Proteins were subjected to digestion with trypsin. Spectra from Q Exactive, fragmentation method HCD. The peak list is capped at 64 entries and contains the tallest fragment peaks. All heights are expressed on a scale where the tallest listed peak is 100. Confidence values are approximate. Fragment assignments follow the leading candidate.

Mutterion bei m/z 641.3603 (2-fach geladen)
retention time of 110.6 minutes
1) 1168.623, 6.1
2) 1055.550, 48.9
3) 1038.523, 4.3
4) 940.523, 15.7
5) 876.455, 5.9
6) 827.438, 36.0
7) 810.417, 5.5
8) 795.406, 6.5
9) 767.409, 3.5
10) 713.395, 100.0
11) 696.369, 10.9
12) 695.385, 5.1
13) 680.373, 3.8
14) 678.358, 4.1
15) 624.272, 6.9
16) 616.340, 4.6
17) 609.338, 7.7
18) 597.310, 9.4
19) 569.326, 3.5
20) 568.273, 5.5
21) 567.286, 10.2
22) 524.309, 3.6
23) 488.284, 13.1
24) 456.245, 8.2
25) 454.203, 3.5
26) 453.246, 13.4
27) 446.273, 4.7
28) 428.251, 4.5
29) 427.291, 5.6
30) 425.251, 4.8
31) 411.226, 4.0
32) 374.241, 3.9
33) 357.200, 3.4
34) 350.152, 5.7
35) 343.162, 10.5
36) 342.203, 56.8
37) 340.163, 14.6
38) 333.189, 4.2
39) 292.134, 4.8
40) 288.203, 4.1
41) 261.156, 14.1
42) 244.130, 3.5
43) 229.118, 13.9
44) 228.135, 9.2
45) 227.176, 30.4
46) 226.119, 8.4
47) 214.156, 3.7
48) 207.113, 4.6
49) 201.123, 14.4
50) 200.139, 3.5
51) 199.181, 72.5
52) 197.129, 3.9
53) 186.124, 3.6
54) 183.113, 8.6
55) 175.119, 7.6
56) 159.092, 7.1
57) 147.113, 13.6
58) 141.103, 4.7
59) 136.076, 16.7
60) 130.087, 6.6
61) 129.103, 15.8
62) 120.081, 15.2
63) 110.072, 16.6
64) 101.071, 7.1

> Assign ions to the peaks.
[(101.071, "Imm-Q"), (129.103, "y1-H2O"), (130.087, "y1-NH3"), (147.113, "y1"), (199.181, "a2"), (200.139, "internal LN-CO"), (201.123, "internal LD-CO"), (226.119, "internal PQ"), (227.176, "b2"), (228.135, "internal LN"), (229.118, "internal LD"), (244.130, "y2-NH3"), (261.156, "y2"), (340.163, "internal NPQ"), (342.203, "b3"), (343.162, "internal DLN"), (357.200, "y6²⁺"), (374.241, "y3"), (453.246, "internal LNPQ"), (454.203, "internal NPQN"), (456.245, "internal LDLN"), (488.284, "y4"), (567.286, "internal PQNIN"), (569.326, "b5"), (616.340, "y5"), (696.369, "y6-NH3"), (713.395, "y6"), (810.417, "y7-NH3"), (827.438, "y7"), (940.523, "y8"), (1038.523, "y9-NH3"), (1055.550, "y9")]

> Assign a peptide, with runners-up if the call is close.
LLDLNPQNINK 99%